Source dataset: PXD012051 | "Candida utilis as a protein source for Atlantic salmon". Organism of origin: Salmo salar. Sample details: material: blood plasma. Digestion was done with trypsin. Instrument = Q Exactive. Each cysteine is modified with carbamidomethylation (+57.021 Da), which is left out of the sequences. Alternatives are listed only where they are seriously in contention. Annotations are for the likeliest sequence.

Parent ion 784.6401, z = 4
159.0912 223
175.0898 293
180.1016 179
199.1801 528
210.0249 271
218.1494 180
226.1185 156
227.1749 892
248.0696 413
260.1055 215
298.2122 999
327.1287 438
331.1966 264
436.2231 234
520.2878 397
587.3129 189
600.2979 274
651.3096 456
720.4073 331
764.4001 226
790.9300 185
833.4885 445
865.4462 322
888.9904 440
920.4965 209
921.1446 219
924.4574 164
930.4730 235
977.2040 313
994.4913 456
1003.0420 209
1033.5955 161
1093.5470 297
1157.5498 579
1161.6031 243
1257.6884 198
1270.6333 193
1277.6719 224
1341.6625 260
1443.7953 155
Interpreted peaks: 520.29 -> y4, 720.41 -> y6 +SL, 833.49 -> y7 +I, 1033.60 -> y9 +TV, 1257.69 -> y11 +SH, 1443.80 -> y13 +SV, 790.93 -> y14++ +H, 888.99 -> y16++ +PV, 1003.04 -> y18++ +LD, 248.07 -> b2 +SC, 327.13 -> internal-PND
Hits:
- SCQPNDIGCVLDPVHSVSHTVISLPTFR, probability 0.90
Molecular formula: C135H215N39O43S2
Theoretical neutral mass: 3134.5277 Da
Precursor mass error: +1.1 ppm
Bond coverage: 10 of 27
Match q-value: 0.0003
Protein's organism: Salmo salar
Stretches of unproven order: S1-C2, Q3-V10, L11-D12, P13-V14, S16-V17, S18-H19, T20-V21, S23-L24, P25-R28